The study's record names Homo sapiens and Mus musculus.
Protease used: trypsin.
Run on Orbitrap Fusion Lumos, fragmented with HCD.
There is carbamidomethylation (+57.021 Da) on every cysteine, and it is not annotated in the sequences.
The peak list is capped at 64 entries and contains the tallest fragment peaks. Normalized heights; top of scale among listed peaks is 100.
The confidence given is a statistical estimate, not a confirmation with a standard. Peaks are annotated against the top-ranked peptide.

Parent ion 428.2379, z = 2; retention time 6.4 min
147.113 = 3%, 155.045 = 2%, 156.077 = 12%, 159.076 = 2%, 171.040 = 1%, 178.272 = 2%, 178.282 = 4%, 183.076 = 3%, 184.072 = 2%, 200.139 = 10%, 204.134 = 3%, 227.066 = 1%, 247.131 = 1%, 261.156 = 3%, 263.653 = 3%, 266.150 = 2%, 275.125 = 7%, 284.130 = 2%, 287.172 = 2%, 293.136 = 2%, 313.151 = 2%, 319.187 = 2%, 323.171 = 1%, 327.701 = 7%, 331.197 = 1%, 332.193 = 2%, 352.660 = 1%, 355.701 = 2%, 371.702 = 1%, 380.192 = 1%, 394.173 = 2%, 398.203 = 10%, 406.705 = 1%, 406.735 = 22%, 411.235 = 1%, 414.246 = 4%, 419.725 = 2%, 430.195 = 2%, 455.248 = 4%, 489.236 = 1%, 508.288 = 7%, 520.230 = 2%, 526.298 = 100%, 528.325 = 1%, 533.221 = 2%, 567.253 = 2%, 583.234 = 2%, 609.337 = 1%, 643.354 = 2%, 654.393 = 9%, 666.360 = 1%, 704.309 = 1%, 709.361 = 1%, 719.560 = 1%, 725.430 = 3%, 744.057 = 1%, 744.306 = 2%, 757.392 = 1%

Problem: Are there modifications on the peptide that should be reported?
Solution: Yes, as follows: carbamylation on the N-terminus.

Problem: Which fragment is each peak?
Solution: 526.298 y6, 200.139 AK internal, 654.393 y7, 327.701 y7²⁺, 725.430 y8, 147.113 y1, 263.653 y6²⁺, 261.156 y3, 204.134 y2, 184.072 b2-H2O, 419.725 p-NH3²⁺, 313.151 b3-NH3, 332.193 y4, 266.150 PPA internal, 319.187 y7-NH3²⁺, 709.361 b8, 380.192 PPAGG internal, 323.171 PPAG internal

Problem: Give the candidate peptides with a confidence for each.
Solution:
1. [Carbamyl]-SAKPPAGGK: 0.85
2. another sequence or form: 0.15

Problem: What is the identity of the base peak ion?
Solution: Peak at m/z 526.298, assigned y6: the last 6 residues (PPAGGK), charge 1+.

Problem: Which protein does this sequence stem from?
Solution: Zinc finger CCCH domain-containing protein 18 (ZC3H18, Q86VM9, Homo sapiens), residues 781 to 789.

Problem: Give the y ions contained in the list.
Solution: y1, y2, y3, y4, y6, y7 and y8.